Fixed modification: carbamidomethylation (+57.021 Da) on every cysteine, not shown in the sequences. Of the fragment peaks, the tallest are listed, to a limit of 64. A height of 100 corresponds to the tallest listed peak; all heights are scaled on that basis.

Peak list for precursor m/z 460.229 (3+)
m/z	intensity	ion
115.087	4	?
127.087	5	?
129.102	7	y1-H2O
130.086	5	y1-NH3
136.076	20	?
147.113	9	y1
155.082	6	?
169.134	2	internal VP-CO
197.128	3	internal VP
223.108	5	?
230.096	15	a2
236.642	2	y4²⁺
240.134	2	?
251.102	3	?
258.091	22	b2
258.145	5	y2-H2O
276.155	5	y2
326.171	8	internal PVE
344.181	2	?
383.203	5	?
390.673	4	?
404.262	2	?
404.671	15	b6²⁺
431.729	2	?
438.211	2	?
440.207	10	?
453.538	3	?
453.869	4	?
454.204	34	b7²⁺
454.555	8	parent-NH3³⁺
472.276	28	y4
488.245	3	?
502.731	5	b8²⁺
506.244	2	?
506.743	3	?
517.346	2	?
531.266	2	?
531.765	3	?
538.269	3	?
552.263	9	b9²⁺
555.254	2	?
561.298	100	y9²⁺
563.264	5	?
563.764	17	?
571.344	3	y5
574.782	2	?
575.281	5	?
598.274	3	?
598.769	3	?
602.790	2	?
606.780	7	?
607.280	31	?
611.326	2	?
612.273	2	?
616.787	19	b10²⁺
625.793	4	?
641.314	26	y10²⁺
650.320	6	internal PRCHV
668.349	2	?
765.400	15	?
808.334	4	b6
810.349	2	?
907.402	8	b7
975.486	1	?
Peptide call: PCPRCHVPVEK (almost certain, 99%)
Modified residues: only the fixed ones | Molecular formula: C58H95N19O16S2 | Cleavages seen: 7 of 10 | Order not shown by the fragments: P3-H6

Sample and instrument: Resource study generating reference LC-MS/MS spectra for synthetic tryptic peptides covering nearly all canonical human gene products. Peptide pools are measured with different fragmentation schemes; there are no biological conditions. Experimental condition: run type: standard. Peptides were fragmented with HCD. Material: synthetic peptides.